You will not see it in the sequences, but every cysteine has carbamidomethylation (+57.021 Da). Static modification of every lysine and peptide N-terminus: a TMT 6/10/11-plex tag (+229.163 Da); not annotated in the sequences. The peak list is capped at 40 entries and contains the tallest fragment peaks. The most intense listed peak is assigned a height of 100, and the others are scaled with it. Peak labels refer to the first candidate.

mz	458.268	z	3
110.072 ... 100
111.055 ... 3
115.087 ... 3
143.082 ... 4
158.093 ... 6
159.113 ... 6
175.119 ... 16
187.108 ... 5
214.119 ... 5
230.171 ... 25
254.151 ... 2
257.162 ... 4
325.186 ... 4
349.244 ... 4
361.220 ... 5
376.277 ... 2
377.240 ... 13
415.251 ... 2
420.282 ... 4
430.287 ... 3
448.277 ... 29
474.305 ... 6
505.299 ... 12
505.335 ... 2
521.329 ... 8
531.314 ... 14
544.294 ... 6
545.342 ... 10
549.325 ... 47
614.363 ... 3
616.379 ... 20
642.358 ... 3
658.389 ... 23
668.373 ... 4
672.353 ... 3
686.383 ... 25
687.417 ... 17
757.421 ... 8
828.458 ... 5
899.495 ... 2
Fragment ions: 175.119 = y1 | 361.220 = y3 | 474.305 = y4 | 545.342 = y5 | 616.379 = y6 | 687.417 = y7 | 377.240 = b1 | 448.277 = b2 | 549.325 = b3 | 686.383 = b4 | 757.421 = b5 | 828.458 = b6 | 899.495 = b7 | 158.093 = y1-17 | 257.162 = y2-17 | 531.314 = b3-18 | 668.373 = b4-18 | 349.244 = a1 | 420.282 = a2 | 521.329 = a3 | 658.389 = a4 | 115.087 = int(AA-28) | 143.082 = int(AA) | 159.113 = int(SV-28) | 187.108 = int(SV) | 214.119 = int(AAA) | 110.072 = imm. H | 230.171 = whole tag
Likeliest peptide: FATHAAALSVR, probability 99%
Modified residues: only the fixed ones | Formula: C59[13C]4H102N17[15N]O16 | Theoretical neutral mass: 1371.7826 Da | Share of listed intensity explained: 90% | Protein match: Splicing factor, proline- and glutamine-rich (SFPQ, P23246) | Protein positions: 366-376 | Stretches of unproven order: S9-V10

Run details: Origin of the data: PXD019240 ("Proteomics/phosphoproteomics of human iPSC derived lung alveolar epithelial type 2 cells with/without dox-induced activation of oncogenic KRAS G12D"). Species of origin: Homo sapiens. The sample: strain: iPSC line with NKX2-1 GFP and SFTPC tdTomato reporters; material: iPSC-derived alveolar epithelial type 2 cells; genotype: doxycycline-inducible KRAS G12D in AAVS1; extract: whole proteome; tmt mix: doxycycline vs vehicle. The protein sample was treated with trypsin for digestion. Data were collected on Q Exactive HF-X. Fragment m/z values are singly charged equivalents where a charge could be assigned, and as recorded otherwise.